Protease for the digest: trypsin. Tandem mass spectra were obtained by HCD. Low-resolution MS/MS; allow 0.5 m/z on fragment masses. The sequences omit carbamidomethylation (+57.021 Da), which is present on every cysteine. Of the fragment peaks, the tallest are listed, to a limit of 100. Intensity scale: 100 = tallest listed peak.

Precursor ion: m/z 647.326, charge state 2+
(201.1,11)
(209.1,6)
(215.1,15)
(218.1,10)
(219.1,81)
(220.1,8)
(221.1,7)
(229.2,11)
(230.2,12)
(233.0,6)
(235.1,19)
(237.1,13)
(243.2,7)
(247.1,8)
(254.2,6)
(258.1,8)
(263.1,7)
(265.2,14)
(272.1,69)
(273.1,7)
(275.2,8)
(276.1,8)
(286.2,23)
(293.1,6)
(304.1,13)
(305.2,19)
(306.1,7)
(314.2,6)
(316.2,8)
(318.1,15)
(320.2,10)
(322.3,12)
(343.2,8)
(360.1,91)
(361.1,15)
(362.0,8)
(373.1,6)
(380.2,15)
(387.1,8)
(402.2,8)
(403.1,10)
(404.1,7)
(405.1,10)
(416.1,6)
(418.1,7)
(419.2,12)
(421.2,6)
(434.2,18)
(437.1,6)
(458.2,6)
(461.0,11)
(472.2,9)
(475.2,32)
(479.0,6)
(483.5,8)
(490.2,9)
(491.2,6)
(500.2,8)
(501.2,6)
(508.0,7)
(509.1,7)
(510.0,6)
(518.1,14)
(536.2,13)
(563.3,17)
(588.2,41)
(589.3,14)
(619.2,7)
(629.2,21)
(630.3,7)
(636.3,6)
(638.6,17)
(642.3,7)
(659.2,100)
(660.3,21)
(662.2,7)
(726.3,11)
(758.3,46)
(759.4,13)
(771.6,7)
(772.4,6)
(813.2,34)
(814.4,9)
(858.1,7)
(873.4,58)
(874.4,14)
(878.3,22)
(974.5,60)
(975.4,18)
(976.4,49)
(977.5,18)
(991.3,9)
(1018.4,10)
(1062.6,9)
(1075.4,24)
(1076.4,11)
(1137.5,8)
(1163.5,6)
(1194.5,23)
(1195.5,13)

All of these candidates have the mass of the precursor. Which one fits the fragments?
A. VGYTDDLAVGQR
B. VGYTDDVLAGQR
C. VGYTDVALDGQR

Which one? C, VGYTDVALDGQR. b and y ions matched to peaks: 13 for A, 13 for B and 15 for C.

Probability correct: 99%
Ions assigned: 320.2 = b3 | 360.1 = y3 | 361.1 = y3 iso1 | 403.1 = b4-H2O | 421.2 = b4 | 437.1 = y8(2+) | 458.2 = y4-NH3 | 475.2 = y4 | 518.1 = b5-H2O | 536.2 = b5 | 588.2 = y5 | 589.3 = y5 iso1 | 642.3 = y6-NH3 | 659.2 = y6 | 660.3 = y6 iso1 | 758.3 = y7 | 759.4 = y7 iso1 | 873.4 = y8 | 874.4 = y8 iso1 | 974.5 = y9 | 975.4 = y9 iso1 | 991.3 = b10 | 1137.5 = y10 | 1194.5 = y11 | 1195.5 = y11 iso1